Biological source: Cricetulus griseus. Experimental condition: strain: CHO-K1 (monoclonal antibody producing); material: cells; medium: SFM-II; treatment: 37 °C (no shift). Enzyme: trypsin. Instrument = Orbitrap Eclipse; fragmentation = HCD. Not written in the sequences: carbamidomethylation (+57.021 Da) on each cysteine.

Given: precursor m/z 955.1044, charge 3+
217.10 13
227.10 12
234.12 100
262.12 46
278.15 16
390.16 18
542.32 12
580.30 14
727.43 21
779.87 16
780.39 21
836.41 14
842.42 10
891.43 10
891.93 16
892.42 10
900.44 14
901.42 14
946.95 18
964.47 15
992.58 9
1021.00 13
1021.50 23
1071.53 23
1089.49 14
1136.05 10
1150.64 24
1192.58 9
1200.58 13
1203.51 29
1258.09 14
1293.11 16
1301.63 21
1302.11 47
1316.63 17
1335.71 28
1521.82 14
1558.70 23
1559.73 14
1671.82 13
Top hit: NFSDEETLQQLNQLNSCHQEAVMK (confidence 99%)
PTMs: only the fixed ones
Molecular formula: C118H187N35O44S2
Cleavages seen: 15 of 23
Measured neutral mass: 2862.291 Da
Order taken from the database: N1-F2, N12-Q13, S16-C17, H18-V22, M23-K24
Ion assignments: 234.12 [a2]; 262.12 [b2]; 278.15 [y2]; 779.87 [y13^2]; 836.41 [y14^2]; 842.42 [y7]; 891.43 [y15-H2O^2]; 891.93 [y15-NH3^2]; 900.44 [y15^2]; 964.47 [y16^2]; 1021.00 [y17^2]; 1021.50 [y17^2+i]; 1071.53 [y18^2]; 1089.49 [y9]; 1136.05 [y19^2]; 1200.58 [y20^2]; 1203.51 [y10]; 1258.09 [y21^2]; 1293.11 [y22-NH3^2]; 1316.63 [y11]; 1558.70 [y13]; 1671.82 [y14]